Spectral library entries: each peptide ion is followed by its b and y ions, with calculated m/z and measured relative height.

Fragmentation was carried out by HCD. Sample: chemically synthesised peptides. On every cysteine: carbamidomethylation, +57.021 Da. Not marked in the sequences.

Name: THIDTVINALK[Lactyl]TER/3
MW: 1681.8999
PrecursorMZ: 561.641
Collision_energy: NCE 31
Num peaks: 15
175.119 999 y1+
239.114 102 b2+
352.198 127 b3+
359.708 45 y5++
405.209 182 y3+
447.738 59 b8++
467.225 28 b4+
605.325 247 y4+
667.341 310 b6+
718.409 374 y5+
780.425 105 b7+
789.446 189 y6+
791.433 11 y13++
894.468 132 b8+
903.489 225 y7+

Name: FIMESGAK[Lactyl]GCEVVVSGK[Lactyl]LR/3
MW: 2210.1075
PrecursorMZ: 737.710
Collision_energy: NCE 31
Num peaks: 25
175.119 375 y1+
261.160 442 b2+
273.174 144 y4++
288.203 70 y2+
366.224 67 y6++
488.319 77 y3+
497.239 48 b9++
521.243 55 b4+
529.814 3 y9++
545.341 512 y4+
608.275 133 b5+
632.373 903 y5+
665.296 82 b6+
691.310 5 b12++
731.441 999 y6+
736.333 111 b7+
773.917 3 y13++
830.509 592 y7+
929.578 192 y8+
936.450 160 b8+
962.463 3 b17++
975.985 73 y17++
993.471 42 b9+
1019.005 26 b18++
1058.620 62 y9+

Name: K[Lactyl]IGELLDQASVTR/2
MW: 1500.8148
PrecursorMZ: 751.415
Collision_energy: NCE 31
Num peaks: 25
175.119 126 y1+
276.167 113 y2+
314.207 332 b2+
371.229 120 b3+
375.235 49 y3+
421.237 1 b7++
445.241 7 y8++
462.267 124 y4+
500.271 200 b4+
533.304 111 y5+
594.815 3 y11++
613.356 74 b5+
651.357 6 y12++
661.363 211 y6+
726.440 13 b6+
776.390 285 y7+
841.467 14 b7+
889.474 365 y8+
969.525 1 b8+
1002.558 259 y9+
1127.594 3 b10+
1131.600 84 y10+
1188.622 999 y11+
1226.663 2 b11+
1301.706 123 y12+

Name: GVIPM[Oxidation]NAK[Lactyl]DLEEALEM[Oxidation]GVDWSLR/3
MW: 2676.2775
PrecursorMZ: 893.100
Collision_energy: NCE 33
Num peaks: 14
157.097 999 b2+
175.119 405 y1+
270.181 891 b3+
288.203 34 y2+
375.235 26 y3+
693.334 401 b12++
832.403 37 y14++
889.917 191 y15++
899.466 35 b8+
979.467 36 y8+
1195.548 50 b21++
1204.559 312 y20++
1261.101 53 y21++
1778.827 39 y15+

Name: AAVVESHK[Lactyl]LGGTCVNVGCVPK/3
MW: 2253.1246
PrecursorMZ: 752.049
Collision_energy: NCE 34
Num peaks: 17
143.081 230 b2+
147.113 155 y1+
242.150 444 b3+
244.166 999 y2+
341.218 75 b4+
343.234 105 y3+
532.790 37 b10++
560.286 76 y5+
611.825 48 b12++
694.352 59 b7+
876.441 42 b17++
894.468 338 b8+
1005.990 32 b19++
1007.552 332 b9+
1064.573 192 b10+
1121.595 128 b11+
1222.643 73 b12+

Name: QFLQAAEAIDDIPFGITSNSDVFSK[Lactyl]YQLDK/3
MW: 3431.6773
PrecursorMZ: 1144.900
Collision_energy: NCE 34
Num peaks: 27
147.113 239 y1+
262.140 572 y2+
276.134 323 b2+
375.224 520 y3+
389.218 537 b3+
503.282 423 y4+
517.277 261 b4+
588.314 256 b5+
659.351 210 b6+
666.346 999 y5+
788.394 316 b7+
859.431 450 b8+
866.462 349 y6+
937.463 61 y16++
953.494 711 y7+
972.515 201 b9+
1059.523 62 y18++
1100.562 758 y8+
1199.631 291 y9+
1202.569 268 b11+
1314.658 217 y10+
1315.653 353 b12+
1401.690 265 y11+
1515.733 156 y12+
1602.765 235 y13+
1703.812 271 y14+
1873.918 56 y16+

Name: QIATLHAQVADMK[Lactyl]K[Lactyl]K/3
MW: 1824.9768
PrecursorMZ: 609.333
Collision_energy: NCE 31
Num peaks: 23
147.113 999 y1+
242.150 266 b2+
313.187 91 b3+
339.696 39 y4++
347.229 929 y2+
397.210 139 y5++
414.235 130 b4+
432.240 45 b8++
482.263 86 y7++
547.345 242 y3+
650.340 307 y10++
678.385 401 y4+
706.882 72 y11++
735.415 117 b7+
740.385 81 b13++
757.406 184 y12++
792.924 498 y13++
793.412 965 y5+
840.443 12 b14++
864.450 478 y6+
963.518 283 y7+
1091.577 64 y8+
1162.614 201 y9+

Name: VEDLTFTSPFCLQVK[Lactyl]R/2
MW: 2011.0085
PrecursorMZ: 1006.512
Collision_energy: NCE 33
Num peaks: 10
175.119 354 y1+
229.118 393 b2+
344.145 999 b3+
375.235 212 y2+
457.229 70 b4+
474.303 164 y3+
558.277 141 b5+
602.362 182 y4+
705.345 81 b6+
715.446 123 y5+

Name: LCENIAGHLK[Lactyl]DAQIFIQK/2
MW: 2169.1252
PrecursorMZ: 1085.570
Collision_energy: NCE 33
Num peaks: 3
147.113 817 y1+
275.171 999 y2+
535.324 909 y4+

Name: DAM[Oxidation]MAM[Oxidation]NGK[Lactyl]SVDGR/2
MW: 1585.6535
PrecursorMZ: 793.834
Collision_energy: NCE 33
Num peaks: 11
175.119 959 y1+
187.071 177 b2+
232.140 999 y2+
334.107 358 b3+
347.167 289 y3+
446.236 173 y4+
465.147 144 b4+
533.268 445 y5+
536.184 65 b5+
733.384 163 y6+
790.405 660 y7+

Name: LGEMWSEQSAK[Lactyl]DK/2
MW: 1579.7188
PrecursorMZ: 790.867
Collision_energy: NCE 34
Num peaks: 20
147.113 65 y1+
171.113 306 b2+
262.140 142 y2+
300.155 659 b3+
431.196 91 b4+
462.256 337 y3+
533.293 187 y4+
575.772 11 y9++
617.275 50 b5+
620.325 287 y5+
641.293 10 y10++
704.307 22 b6+
748.384 189 y6+
833.350 10 b7+
877.426 225 y7+
964.458 999 y8+
1150.537 585 y9+
1281.578 160 y10+
1410.621 13 y11+
1467.642 70 y12+